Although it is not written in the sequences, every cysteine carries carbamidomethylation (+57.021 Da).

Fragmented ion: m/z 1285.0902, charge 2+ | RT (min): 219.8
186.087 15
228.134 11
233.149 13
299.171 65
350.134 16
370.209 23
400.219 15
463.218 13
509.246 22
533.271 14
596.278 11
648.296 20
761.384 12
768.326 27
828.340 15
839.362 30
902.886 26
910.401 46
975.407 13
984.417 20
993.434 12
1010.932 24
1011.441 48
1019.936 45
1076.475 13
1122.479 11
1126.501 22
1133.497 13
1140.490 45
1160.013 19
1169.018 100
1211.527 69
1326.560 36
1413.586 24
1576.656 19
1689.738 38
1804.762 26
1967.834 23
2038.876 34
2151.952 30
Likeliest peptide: SNHGLSGDAATEAN[Deamidated]SYIDYAINALT - confident, 99%
Mods: deamidation on N14 | Formula: C109H165N29O43 | Monoisotopic mass: 2568.1616 Da | Explained intensity: 92% | Cleavages seen: 18 of 24 | Precursor neutral mass: 2568.166 Da | Order not shown by the fragments: S1-L5, G7-D8, L24-T25
Assignments: {"y2 +LT": 233.149, "b5": 509.246, "b6 +S": 596.278, "b8 +GD": 768.326, "b9 +A": 839.362, "b10 +A": 910.401, "b11 +T": 1011.441, "b12 +E": 1140.490, "b13 +A": 1211.527, "b14 +N[Deamidated]": 1326.560, "b15 +S": 1413.586, "b16 +Y": 1576.656, "b17 +I": 1689.738, "b18 +D": 1804.762, "b18++": 902.886, "b19 +Y": 1967.834, "b19++": 984.417, "b20 +A": 2038.876, "b20++": 1019.936, "b21 +I": 2151.952, "b21++": 1076.475, "b22++ +N": 1133.497, "b23++ +A": 1169.018, "y4-H2O": 400.219, "b11-H2O": 993.434, "b12-H2O": 1122.479, "b19-H2O++": 975.407, "b20-H2O++": 1010.932, "b23-H2O++": 1160.013, "int. NA": 186.087, "int. IN": 228.134, "int. AIN": 299.171, "int. DYA": 350.134, "int. AINA": 370.209, "int. IDYA": 463.218}

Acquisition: Experimental condition: organism: Synechococcus; treatment: cyanophage infection. Protease for the digest: trypsin. The instrument was Q Exactive, and the fragmentation method was HCD.